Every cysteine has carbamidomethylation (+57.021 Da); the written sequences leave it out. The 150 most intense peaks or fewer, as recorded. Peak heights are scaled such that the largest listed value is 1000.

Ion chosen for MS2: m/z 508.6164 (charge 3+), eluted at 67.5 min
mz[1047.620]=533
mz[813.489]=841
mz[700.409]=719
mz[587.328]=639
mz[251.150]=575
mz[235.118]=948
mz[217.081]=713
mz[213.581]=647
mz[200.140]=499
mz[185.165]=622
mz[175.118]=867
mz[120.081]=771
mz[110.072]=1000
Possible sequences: {"ISEFPHLIVNQAR": "90%"}
Modifications: none
Mass error: +1.2 ppm
Bond coverage: 5 of 12
Observed mass: 1522.827 Da
Order not shown by the fragments: I1-F4, P5-H6, V9-A12
What each peak is: 110.072 -> immonium H; 235.118 -> int. PH; 175.118 -> y1; 813.489 -> y7; 120.081 -> immonium F; 700.409 -> y6; 217.081 -> int. SE; 587.328 -> y5; 251.150 -> int. HL; 1047.620 -> y9

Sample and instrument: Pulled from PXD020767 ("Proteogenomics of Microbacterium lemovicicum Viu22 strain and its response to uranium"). In terms of species, the sample is from Microbacterium sp. LEw-1055. Recorded for this sample: strain: Viu22. Enzyme used for proteolysis: trypsin. Source instrument: Q Exactive HF.